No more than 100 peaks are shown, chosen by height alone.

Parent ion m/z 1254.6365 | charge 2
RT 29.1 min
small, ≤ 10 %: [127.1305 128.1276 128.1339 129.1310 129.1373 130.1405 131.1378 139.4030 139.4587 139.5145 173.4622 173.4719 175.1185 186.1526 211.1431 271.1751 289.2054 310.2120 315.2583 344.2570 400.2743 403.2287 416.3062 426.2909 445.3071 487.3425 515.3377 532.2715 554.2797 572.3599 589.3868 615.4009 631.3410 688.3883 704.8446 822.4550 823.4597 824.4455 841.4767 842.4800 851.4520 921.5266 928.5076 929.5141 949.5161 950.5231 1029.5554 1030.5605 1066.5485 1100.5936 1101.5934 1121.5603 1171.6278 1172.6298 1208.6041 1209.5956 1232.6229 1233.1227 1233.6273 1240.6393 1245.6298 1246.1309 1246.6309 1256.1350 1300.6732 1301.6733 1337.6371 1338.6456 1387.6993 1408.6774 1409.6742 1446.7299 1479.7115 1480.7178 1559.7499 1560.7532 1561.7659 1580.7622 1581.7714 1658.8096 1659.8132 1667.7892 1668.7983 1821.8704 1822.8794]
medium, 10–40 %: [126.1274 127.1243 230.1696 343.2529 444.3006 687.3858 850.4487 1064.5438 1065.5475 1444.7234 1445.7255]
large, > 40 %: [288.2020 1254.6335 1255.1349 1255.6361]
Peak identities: 175.1185 is y1 +R, 288.2020 is y2 +L, 403.2287 is y3 +D, 532.2715 is y4 +E, 631.3410 is y5 +V, 841.4767 is y7 +PL, 928.5076 is y8 +S, 1029.5554 is y9 +T, 1100.5936 is y10 +A, 1171.6278 is y11 +A, 1300.6732 is y12 +E, 1387.6993 is y13 +S, 1444.7234 is y14 +G, 1559.7499 is y15 +D, 1658.8096 is y16 +V, 1821.8704 is y17 +Y, 343.2529 is b1 +[TMT6plex]-L, 444.3006 is b2 +T, 515.3377 is b3 +A, 572.3599 is b4 +G, 687.3858 is b5 +D, 850.4487 is b6 +Y, 949.5161 is b7 +V, 1064.5438 is b8 +D, 1121.5603 is b9 +G, 1208.6041 is b10 +S, 1337.6371 is b11 +E, 1408.6774 is b12 +A, 1479.7115 is b13 +A, 1580.7622 is b14 +T, 1667.7892 is b15 +S, 271.1751 is y2-NH3, 824.4455 is y7-NH3, 426.2909 is b2-H2O, 315.2583 is a1, 416.3062 is a2, 487.3425 is a3, 822.4550 is a6, 921.5266 is a7, 1245.6298 is parent-H2O++, 1254.6335 is parent++, 211.1431 is int(PL), 310.2120 is int(PLV), 554.2797 is int(PLVED), 230.1696 is cleaved tag, 126.1274 is tag reporter, 127.1243 is tag reporter, 127.1305 is tag reporter, 128.1276 is tag reporter, 128.1339 is tag reporter, 129.1310 is tag reporter, 129.1373 is tag reporter, 130.1405 is tag reporter, 131.1378 is tag reporter, 289.2054 is y2 iso1, 344.2570 is b1 iso1, 445.3071 is b2 iso1, 688.3883 is b5 iso1, 823.4597 is a6 iso1, 842.4800 is y7 iso1, 851.4520 is b6 iso1, 929.5141 is y8 iso1, 950.5231 is b7 iso1, 1030.5605 is y9 iso1, 1065.5475 is b8 iso1, 1066.5485 is b8 iso2, 1101.5934 is y10 iso1, 1172.6298 is y11 iso1, 1246.1309 is parent-H2O++ iso1, 1246.6309 is parent-H2O++ iso2, 1255.1349 is parent++ iso1, 1255.6361 is parent++ iso2, 1256.1350 is parent++ iso3, 1301.6733 is y12 iso1, 1338.6456 is b11 iso1, 1409.6742 is b12 iso1, 1445.7255 is y14 iso1, 1446.7299 is y14 iso2, 1480.7178 is b13 iso1, 1560.7532 is y15 iso1, 1561.7659 is y15 iso2, 1581.7714 is b14 iso1, 1659.8132 is y16 iso1, 1668.7983 is b15 iso1, 1822.8794 is y17 iso1
Possible sequences:
1. [TMT6plex]-LTAGDYVDGSEAATSPLVEDLR (99%)
Chemical formula: C105[13C]4H175N26[15N]O40
Precursor mass error: -0.4 ppm
Intensity explained: 96%
Bond coverage: 20 of 21
From protein: 2-methylcitrate dehydratase-like protein (CTHT_0013170, G0S1D1)
Location: 435-456
Protein's organism: Chaetomium thermophilum
Precursor neutral mass: 2507.258 Da
Order not shown by the fragments: P16-L17

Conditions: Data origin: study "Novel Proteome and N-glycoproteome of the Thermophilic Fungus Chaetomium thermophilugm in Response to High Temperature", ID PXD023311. Source organism: Thermochaetoides thermophila. The sample: strain: CGMCC 3.17990; material: mycelium; medium: CCM medium; time: 3 days growth; temperature: 30, 50 and 55 °C mixed in one TMT set; fraction: 5. Proteins were proteolysed with trypsin. Acquired on Q Exactive Plus with HCD.